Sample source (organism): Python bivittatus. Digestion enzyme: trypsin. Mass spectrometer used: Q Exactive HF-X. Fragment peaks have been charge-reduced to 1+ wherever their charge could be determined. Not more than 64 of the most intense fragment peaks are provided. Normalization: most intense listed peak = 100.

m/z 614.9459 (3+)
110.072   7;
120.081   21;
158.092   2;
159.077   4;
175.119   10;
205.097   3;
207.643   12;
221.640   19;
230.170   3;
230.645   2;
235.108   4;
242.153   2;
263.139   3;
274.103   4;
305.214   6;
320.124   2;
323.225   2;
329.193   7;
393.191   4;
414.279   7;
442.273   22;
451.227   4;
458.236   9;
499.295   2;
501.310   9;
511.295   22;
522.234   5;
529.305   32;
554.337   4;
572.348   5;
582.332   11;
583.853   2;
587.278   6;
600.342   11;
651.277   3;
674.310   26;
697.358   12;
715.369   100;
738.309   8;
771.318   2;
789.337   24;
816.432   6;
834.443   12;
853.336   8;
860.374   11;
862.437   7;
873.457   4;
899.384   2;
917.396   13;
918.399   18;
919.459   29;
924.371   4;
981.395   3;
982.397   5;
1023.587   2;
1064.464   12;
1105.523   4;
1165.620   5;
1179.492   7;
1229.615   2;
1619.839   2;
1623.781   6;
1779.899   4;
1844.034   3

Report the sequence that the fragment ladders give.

With m/z 614.9459 and charge 3+, the precursor has a neutral mass of 1841.816 Da.

y ions read from the C-terminal end; the starting point is water plus a proton (19.018):
y1 175.119: +156.101 = R
y3 393.191: +218.072 = possibly A + M(+15.99), or M + S
y4 522.234: +129.043 = E
y5 651.277: +129.043 = maybe E
y6 738.309: +87.032 = S
y7 853.336: +115.027 = D
y8 924.371: +71.035 = A
y9 981.395: +57.024 = G
From the end of the y ladder to the whole peptide (MH+): 861.43 = a gap (residues unknown)

b series, N-terminal end first, starting from the mass of a proton (1.007):
b1 442.273: +441.266 = H with the terminal +304.21
b2 529.305: +87.032 = S
b3 600.342: +71.037 = A
b4 715.369: +115.027 = D
b5 862.437: +147.068 = F
b6 919.459: +57.022 = G
b? 1105.523: +186.064 = possibly W, or A + D, or E + G

These steps get as far as (+304.21)-HSADFGADS<129.043>E<218.072>R, leaving the gaps open.

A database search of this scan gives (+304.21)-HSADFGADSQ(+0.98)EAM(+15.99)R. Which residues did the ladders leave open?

Gap 129.043 -> Q(+0.98) (129.043)
Gap 218.072 -> AM(+15.99) (218.073)
The whole peptide comes to 1841.817 Da, against 1841.816 measured.

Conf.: 0.99
Interpreted peaks:
immonium H	110.072
immonium F	120.081
y1-NH3	158.092
internal-SA	159.077
y1	175.119
internal-FG	205.097
b1++	221.640
internal-SAD	274.103
intact tag	305.214
internal-DFG	320.124
y3-CH4SO	329.193
y3	393.191
a1	414.279
b1	442.273
b6-H2O++	451.227
y4-CH4SO	458.236
a2	501.310
b2-H2O	511.295
y4	522.234
b2	529.305
a3	572.348
b3-H2O	582.332
y5-CH4SO	587.278
b3	600.342
y5	651.277
y6-CH4SO	674.310
b4-H2O	697.358
b4	715.369
y6	738.309
y7-CH4SO	789.337
a5	834.443
y7	853.336
y8-CH4SO	860.374
b5	862.437
y9-CH4SO	917.396
b6	919.459
y8	924.371
y9	981.395
y10-CH4SO	1064.464
b8	1105.523
y11-CH4SO	1179.492